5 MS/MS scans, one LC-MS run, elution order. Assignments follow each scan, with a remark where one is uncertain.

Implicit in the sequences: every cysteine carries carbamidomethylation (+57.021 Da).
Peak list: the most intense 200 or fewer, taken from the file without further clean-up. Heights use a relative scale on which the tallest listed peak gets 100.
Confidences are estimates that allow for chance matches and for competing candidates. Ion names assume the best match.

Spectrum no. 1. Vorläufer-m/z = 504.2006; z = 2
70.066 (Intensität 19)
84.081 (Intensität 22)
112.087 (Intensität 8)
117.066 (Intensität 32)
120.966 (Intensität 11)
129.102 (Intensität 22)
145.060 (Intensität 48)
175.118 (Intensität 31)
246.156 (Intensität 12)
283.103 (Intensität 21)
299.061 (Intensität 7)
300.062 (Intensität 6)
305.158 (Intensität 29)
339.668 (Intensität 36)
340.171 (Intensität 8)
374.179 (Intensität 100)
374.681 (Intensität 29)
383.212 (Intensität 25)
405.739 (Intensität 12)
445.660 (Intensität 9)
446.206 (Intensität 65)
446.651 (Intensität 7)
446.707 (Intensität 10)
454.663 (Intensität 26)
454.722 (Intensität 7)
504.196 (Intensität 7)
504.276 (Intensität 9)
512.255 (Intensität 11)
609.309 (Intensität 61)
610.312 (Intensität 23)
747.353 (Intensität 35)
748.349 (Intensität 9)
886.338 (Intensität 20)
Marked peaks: immonium P = 70.07 | immonium R-17 = 112.09 | a2 = 117.07 | b2 = 145.06 | y1 = 175.12 | y2 = 246.16 | y5^2+ = 305.16 | y6-98^2+ = 339.67 | y6-98^2+ M+1 = 340.17 | y3 = 383.21 | precursor^2+ = 504.20 | y4 = 512.26 | y5 = 609.31 | y5 M+1 = 610.31
Sequences that fit: {"SGSS[+79.9663]PEHAR": 0.98}
PTMs: phosphorylation on S4; Chemical formula: C36H59N14O18P; Theoretical neutral mass: 1006.3869 Da; Mass error: -0.3 ppm; Cleavages seen: 6 of 8

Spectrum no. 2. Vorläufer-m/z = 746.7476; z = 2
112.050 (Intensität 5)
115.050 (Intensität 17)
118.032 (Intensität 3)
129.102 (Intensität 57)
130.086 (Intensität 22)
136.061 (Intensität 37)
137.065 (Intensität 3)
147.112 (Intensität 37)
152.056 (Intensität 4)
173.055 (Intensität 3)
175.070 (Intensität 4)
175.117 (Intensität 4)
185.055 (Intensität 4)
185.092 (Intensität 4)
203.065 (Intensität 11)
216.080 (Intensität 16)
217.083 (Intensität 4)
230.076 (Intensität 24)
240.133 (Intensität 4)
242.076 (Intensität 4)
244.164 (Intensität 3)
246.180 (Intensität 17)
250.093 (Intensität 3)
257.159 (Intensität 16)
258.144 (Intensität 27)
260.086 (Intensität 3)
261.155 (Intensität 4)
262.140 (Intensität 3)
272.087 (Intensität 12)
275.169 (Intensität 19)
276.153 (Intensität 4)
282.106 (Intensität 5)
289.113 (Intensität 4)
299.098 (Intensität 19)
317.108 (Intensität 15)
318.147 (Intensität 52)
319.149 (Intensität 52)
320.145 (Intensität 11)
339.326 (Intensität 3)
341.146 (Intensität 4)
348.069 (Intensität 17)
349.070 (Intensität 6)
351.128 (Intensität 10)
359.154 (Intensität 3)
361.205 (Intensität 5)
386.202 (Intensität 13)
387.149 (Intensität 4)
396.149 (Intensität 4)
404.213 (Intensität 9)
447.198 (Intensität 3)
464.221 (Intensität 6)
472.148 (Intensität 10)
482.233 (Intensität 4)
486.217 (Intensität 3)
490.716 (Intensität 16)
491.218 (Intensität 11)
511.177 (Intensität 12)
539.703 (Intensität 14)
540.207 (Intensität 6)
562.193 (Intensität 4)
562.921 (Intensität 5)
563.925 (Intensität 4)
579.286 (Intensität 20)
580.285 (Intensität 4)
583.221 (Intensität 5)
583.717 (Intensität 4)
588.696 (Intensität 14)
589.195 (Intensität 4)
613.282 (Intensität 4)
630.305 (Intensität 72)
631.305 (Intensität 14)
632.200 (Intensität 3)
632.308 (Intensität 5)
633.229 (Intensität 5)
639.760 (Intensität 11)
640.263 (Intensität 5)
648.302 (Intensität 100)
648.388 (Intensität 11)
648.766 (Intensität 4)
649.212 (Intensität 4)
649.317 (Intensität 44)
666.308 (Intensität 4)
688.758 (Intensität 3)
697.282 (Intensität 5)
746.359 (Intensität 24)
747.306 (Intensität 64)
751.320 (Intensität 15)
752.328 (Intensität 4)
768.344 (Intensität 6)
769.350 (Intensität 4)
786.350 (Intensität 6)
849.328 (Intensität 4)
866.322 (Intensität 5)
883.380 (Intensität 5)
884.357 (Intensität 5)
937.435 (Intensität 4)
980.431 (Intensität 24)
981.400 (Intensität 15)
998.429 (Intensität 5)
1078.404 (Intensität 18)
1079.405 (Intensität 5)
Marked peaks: b2 = 115.05 | y1-18 = 129.10 | y1-17 = 130.09 | y1 = 147.11 | b3 = 230.08 | int GDS-18 = 242.08 | y2-18 = 257.16 | y2-17 = 258.14 | int GDS = 260.09 | y2 = 275.17 | a4 = 289.11 | b4-18 = 299.10 | b4 = 317.11 | y3-18 = 386.20 | int EEQ = 387.15 | b5-18 = 396.15 | y3 = 404.21 | b6-18 = 511.18 | y9-98^2+ = 539.70 | y9-98^2+ M+1 = 540.21 | y10-98^2+ = 583.22 | y9^2+ = 588.70 | y9^2+ M+1 = 589.20 | y5-17 = 613.28 | y5 = 630.31 | y5 M+1 = 631.31 | y5 M+2 = 632.31 | y7-98 = 866.32 | y9-98 = 1078.40 | y9-98 M+1 = 1079.41
Sequences that fit: {"GGDSPDS[+79.9663]S[+79.9663]PEEQK": 0.98}
PTMs: phosphorylation on S7 and phosphorylation on S8; Chemical formula: C52H83N15O32P2; Theoretical neutral mass: 1491.4804 Da; Mass error: +0.2 ppm; Cleavages seen: 7 of 12

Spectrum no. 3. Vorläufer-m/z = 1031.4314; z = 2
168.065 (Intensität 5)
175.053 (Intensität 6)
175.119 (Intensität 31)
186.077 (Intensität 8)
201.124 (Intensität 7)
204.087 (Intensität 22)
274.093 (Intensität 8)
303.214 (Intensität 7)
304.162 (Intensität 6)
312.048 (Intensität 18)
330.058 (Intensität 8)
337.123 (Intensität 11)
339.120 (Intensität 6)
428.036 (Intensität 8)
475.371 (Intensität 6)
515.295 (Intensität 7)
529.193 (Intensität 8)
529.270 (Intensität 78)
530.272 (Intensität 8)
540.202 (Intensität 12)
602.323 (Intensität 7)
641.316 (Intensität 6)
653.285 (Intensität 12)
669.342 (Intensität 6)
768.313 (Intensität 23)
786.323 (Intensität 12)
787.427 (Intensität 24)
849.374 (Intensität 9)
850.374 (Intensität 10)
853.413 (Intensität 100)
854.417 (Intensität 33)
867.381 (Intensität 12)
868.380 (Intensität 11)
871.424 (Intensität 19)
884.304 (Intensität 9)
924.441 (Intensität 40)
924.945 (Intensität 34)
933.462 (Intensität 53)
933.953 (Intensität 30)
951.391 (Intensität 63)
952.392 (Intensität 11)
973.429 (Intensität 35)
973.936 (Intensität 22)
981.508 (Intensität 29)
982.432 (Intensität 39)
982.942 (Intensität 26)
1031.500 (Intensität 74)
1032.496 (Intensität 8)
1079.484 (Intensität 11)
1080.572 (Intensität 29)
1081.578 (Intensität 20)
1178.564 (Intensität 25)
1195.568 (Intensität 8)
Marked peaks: y1 = 175.12 | y2 = 304.16 | y4 = 529.27 | y4 M+1 = 530.27 | y6-98 = 669.34 | b8-98 = 786.32 | y8-98 = 853.41 | y8-98 M+1 = 854.42 | y15-17^2+ = 867.38 | b8 = 884.30 | y8 = 951.39 | y8 M+1 = 952.39 | y9-98 = 981.51 | precursor-98^2+ = 982.43 | precursor-98^2+ M+1 = 982.94 | y9 = 1079.48 | y10-98 = 1080.57 | y10-98 M+1 = 1081.58 | y10 = 1178.56
Sequences that fit: {"S[+79.9663]GSSQELDVKPSAS[+79.9663]PQER": 0.55, "SGSS[+79.9663]QELDVKPSAS[+79.9663]PQER": 0.15, "SGS[+79.9663]SQELDVKPSAS[+79.9663]PQER": 0.15}
Same sequence; the site is what is uncertain.

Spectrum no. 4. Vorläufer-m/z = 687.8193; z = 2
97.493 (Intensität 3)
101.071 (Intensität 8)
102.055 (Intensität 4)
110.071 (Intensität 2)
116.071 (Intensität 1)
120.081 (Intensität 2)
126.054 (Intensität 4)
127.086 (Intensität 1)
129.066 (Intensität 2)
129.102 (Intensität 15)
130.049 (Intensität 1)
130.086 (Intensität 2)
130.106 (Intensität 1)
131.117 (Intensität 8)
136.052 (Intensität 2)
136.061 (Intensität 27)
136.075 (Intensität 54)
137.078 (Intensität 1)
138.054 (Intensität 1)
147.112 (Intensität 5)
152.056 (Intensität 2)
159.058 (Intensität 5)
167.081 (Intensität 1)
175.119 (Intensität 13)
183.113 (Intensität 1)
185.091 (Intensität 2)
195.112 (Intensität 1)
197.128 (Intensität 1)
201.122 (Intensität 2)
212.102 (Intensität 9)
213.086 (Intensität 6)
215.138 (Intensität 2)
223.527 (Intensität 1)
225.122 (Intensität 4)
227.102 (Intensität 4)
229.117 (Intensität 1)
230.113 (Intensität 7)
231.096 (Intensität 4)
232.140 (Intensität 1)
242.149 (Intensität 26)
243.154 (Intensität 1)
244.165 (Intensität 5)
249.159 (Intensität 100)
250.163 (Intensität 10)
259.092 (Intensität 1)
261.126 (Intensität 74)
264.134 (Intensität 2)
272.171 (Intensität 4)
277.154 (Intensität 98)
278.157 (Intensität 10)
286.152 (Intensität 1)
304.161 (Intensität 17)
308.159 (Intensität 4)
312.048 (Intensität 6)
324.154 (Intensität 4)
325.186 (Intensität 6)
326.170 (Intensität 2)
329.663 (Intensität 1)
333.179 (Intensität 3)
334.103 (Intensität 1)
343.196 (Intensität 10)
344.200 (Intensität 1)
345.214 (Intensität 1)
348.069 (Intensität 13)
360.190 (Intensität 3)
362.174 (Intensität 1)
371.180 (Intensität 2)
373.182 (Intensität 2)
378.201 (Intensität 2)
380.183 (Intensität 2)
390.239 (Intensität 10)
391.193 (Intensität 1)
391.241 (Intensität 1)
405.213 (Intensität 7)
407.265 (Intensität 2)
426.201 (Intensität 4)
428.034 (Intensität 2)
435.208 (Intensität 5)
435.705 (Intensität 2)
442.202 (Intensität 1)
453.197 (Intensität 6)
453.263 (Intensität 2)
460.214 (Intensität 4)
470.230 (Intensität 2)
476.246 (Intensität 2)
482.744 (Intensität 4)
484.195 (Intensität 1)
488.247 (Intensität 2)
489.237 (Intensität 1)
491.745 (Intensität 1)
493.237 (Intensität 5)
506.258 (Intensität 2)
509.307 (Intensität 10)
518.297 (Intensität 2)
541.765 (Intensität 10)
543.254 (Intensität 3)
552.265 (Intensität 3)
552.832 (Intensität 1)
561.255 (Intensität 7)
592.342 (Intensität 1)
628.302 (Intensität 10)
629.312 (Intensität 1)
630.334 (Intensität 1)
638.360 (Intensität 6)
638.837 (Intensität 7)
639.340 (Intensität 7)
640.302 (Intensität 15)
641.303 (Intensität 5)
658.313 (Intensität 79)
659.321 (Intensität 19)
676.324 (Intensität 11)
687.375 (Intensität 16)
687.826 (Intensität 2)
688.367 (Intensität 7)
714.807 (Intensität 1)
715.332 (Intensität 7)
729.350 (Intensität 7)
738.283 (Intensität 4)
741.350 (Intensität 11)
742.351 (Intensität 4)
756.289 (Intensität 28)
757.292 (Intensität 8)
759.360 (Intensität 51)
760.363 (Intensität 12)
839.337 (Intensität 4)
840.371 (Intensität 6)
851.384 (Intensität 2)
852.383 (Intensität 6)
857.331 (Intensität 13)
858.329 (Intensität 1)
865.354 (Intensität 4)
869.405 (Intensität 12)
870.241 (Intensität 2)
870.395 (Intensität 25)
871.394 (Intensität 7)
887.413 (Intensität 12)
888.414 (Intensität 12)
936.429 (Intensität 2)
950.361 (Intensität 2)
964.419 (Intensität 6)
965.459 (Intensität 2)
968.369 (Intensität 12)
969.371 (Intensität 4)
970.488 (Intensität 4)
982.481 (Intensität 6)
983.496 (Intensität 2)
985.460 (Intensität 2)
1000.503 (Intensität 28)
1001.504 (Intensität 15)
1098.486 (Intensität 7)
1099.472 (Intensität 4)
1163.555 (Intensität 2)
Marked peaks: immonium Q = 101.07 | immonium E = 102.06 | immonium Y = 136.08 | immonium Y M+1 = 137.08 | y1 = 175.12 | int QT-18 = 212.10 | int QT = 230.11 | int LQ = 242.15 | int LQ M+1 = 243.15 | a2 = 249.16 | a2 M+1 = 250.16 | b2 = 277.15 | b2 M+1 = 278.16 | y2-18 = 286.15 | y2 = 304.16 | int LQT-18 = 325.19 | y6-98^2+ = 329.66 | int LQT = 343.20 | int LQT M+1 = 344.20 | y3-98 = 373.18 | y7-98^2+ = 380.18 | b3 = 390.24 | b3 M+1 = 391.24 | int YLQ = 405.21 | y4-98 = 460.21 | y8-18^2+ = 484.20 | int YLQT = 506.26 | b4 = 518.30 | y6-98 = 658.31 | y6-98 M+1 = 659.32 | y6-18 = 738.28 | y6 = 756.29 | y6 M+1 = 757.29 | y7-98 = 759.36 | y7-98 M+1 = 760.36 | y7 = 857.33 | y7 M+1 = 858.33 | y8-98 = 887.41 | y8-98 M+1 = 888.41 | y8-17 = 968.37 | y8-17 M+1 = 969.37 | y9-98 = 1000.50 | y9-98 M+1 = 1001.50 | y9 = 1098.49 | y10-98 = 1163.56
Sequences that fit: {"LYLQTPTSS[+79.9663]ER": 0.85, "LYLQTPTS[+79.9663]SER": 0.15}
Same sequence; the site is what is uncertain.
PTMs: phosphorylation on S9; Chemical formula: C56H92N15O23P; Theoretical neutral mass: 1373.6228 Da; Mass error: +0.9 ppm; Cleavages seen: 6 of 10

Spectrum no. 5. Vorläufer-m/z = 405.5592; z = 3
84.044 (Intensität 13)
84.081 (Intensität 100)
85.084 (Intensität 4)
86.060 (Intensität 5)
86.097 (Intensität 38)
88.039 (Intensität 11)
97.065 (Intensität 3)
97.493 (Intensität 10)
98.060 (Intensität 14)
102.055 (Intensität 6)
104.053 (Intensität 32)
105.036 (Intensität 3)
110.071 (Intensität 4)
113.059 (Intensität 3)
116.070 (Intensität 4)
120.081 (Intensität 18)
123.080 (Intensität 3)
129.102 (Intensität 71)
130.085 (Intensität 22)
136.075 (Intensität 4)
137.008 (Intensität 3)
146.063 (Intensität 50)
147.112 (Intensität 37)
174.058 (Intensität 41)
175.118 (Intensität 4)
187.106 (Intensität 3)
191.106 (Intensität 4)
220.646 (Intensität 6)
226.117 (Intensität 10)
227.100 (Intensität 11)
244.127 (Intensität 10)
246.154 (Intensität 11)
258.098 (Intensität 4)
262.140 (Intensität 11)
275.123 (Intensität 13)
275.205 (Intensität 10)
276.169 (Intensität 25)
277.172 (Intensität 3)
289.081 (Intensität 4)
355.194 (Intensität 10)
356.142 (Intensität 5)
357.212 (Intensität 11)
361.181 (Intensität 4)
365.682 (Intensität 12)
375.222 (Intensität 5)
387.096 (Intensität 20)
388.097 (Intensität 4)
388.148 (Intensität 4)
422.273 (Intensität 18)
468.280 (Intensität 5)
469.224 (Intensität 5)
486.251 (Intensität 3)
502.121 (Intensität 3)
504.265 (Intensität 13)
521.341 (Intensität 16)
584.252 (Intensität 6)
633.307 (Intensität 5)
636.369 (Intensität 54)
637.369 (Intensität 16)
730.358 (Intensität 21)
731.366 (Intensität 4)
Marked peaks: immonium E-18 = 84.04 | immonium K-17 = 84.08 | immonium K-17 M+1 = 85.08 | immonium L/I = 86.10 | immonium D = 88.04 | immonium E = 102.06 | y1-18 = 129.10 | y1-17 = 130.09 | y1 = 147.11 | b2-18 = 226.12 | b2-17 = 227.10 | b2 = 244.13 | y2 = 262.14 | b3-17 = 355.19 | int PEE = 356.14 | y3-18 = 357.21 | y6^2+ = 365.68 | y3 = 375.22 | b4-17 = 468.28 | int IPEE = 469.22 | y4-18 = 486.25 | y4 = 504.27 | int PEEID = 584.25 | y5 = 633.31 | y6 = 730.36 | y6 M+1 = 731.37
Sequences that fit: {"KDKIPEEIDK": 0.99}
PTMs: none; Chemical formula: C53H91N13O19; Theoretical neutral mass: 1213.6554 Da; Mass error: +0.3 ppm; Cleavages seen: 7 of 9

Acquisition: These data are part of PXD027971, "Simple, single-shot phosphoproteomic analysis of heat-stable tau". The study covers Macaca mulatta and Rattus norvegicus. The study develops an antibody-free, single-shot LC-MS/MS method to profile phosphorylation across the whole heat-stable tau protein, first in young versus aged rat frontal cortex and then in rhesus macaque prefrontal cortex. Macaques of different ages, young (<18 years) and aged (>18 years), including an aged animal with known low tau phosphorylation, were analysed. Each sample was run as total lysate and after TiO2 phosphopeptide enrichment, using either DTT or TCEP reduction. Experimental condition: material: dorsolateral prefrontal cortex; time: 15.5 years of age; age group: young; extract: heat-stable fraction, TiO2 phosphopeptide enrichment. Proteins were cut into peptides with trypsin. Tandem mass spectra were obtained on Q Exactive.